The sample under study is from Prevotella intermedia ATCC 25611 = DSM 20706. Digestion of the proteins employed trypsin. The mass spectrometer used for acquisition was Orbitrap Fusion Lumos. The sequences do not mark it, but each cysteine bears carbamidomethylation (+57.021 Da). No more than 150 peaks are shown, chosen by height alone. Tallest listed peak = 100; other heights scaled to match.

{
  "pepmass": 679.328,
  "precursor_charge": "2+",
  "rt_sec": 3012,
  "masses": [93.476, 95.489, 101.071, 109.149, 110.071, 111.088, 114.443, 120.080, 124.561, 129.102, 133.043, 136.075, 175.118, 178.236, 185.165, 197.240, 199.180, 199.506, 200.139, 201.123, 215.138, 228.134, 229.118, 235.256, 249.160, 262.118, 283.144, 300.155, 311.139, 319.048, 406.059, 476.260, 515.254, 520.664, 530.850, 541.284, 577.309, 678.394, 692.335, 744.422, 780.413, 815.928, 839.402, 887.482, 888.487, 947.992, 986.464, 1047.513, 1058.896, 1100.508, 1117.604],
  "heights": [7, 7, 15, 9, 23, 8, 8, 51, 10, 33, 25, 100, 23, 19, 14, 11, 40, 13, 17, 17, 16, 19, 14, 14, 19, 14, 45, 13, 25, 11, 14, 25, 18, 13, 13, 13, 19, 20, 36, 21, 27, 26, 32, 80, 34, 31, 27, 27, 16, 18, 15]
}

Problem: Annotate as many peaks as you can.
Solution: 120.080 imm. F, 175.118 y1, 476.260 y4, 577.309 y5, 692.335 y6, 839.402 y7, 986.464 y8, 1100.508 y9

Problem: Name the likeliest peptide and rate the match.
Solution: {"GSLNFFDTPFGR": "confident"}

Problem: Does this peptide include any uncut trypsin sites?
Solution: None were missed.

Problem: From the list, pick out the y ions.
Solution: y1, y4, y5, y6, y7, y8 and y9.